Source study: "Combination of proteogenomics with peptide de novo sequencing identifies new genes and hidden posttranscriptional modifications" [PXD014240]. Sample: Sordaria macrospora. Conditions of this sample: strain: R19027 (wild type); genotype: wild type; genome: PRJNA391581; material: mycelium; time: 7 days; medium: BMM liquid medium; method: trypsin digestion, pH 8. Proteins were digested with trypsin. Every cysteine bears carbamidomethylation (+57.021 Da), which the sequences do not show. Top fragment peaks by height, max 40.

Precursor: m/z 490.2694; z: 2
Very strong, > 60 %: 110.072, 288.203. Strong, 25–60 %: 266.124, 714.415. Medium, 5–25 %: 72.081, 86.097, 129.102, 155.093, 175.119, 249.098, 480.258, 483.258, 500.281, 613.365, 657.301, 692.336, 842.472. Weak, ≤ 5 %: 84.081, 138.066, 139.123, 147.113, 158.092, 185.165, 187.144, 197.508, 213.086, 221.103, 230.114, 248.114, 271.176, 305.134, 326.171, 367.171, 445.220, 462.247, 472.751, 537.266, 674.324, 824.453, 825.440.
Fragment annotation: y1 = 175.119; y2 = 288.203; y4 = 500.281; y5 = 613.365; y6 = 714.415; y7 = 842.472; b2 = 266.124; b3 = 367.171; b4 = 480.258; b6 = 692.336; y1-NH3 = 158.092; y2-NH3 = 271.176; y4-NH3 = 483.258; y7-NH3 = 825.440; b2-H2O = 248.114; b2-NH3 = 249.098; b4-H2O = 462.247; b6-H2O = 674.324; int. PD = 213.086; int. QT = 230.114; int. LPD = 326.171; Imm-L/I = 86.097; Imm-H = 110.072
Proposed peptide: HQTLPDLR
Confidence: very high
Modifications: none; Molecular formula: C42H70N14O13; Monoisotopic mass: 978.5247 Da; Explained intensity: 83%; Backbone bonds with an ion: 6 of 7; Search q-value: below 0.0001; Protein's organism: Sordaria macrospora; Measured neutral mass: 978.524 Da; Residues whose order the peaks leave open: P5-D6